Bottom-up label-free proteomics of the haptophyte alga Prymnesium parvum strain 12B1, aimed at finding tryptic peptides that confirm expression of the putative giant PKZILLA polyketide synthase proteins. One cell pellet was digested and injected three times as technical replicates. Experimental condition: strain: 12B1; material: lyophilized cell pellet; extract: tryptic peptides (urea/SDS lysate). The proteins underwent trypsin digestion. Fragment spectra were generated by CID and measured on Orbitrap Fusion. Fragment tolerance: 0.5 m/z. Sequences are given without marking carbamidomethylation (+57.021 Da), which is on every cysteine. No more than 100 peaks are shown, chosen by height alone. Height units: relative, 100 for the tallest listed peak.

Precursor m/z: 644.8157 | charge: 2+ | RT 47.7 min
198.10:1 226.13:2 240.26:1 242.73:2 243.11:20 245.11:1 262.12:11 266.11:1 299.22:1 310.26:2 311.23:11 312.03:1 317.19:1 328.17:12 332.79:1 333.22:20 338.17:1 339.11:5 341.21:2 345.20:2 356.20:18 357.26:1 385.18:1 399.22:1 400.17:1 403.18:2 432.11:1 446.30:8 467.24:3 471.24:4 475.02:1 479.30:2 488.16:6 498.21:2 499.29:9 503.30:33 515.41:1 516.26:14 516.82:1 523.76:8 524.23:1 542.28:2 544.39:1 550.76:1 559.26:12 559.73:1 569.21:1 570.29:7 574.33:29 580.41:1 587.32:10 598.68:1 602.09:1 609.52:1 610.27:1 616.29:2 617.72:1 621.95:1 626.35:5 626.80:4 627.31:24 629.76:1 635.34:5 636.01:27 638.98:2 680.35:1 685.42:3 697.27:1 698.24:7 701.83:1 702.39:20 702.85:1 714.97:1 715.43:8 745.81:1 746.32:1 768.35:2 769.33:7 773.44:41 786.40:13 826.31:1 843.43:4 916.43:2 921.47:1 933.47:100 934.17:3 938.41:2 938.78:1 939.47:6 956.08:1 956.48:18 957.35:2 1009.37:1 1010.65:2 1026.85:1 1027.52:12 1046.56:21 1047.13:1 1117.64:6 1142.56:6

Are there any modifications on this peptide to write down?
No modification to report.

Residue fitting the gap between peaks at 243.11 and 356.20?
The residue matching the gap of 113.09 is leucine or isoleucine (L/I), residue mass 113.08.

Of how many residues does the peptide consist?
Residue count: 13.

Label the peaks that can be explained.
262.12 = y2 +DK | 333.22 = y3 +A | 446.30 = y4 +L | 503.30 = y5 +G | 574.33 = y6 +A | 702.39 = y7 +Q | 773.44 = y8 +A | 933.47 = y9 +C | 467.24 = y9²⁺ | 1046.56 = y10 +L | 523.76 = y10²⁺ | 1117.64 = y11 +A | 243.11 = b3 +GNA | 356.20 = b4 +L | 516.26 = b5 +C | 587.32 = b6 +A | 715.43 = b7 +Q | 786.40 = b8 +A | 843.43 = b9 +G | 956.48 = b10 +L | 1027.52 = b11 +A | 1142.56 = b12 +D | 685.42 = y7-NH3 | 339.11 = b4-NH3 | 499.29 = b5-NH3 | 570.29 = b6-NH3 | 698.24 = b7-NH3 | 769.33 = b8-NH3 | 938.41 = b10-H2O | 939.47 = b10-NH3 | 328.17 = a4 | 488.16 = a5 | 559.26 = y11²⁺ or a6 | 636.01 = precursor-H2O²⁺ | 357.26 = b4+i | 957.35 = b10+i

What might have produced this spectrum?
#1 GNALCAQAGLADK (confidence 0.99)

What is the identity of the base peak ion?
For m/z 933.47, the assignment is y9: the last 9 residues (CAQAGLADK), charge 1+.

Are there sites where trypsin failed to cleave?
There are none.

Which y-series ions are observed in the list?
y2, y3, y4, y5, y6, y7, y8, y9, y10 and y11.

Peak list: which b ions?
b3, b4, b5, b6, b7, b8, b9, b10, b11 and b12.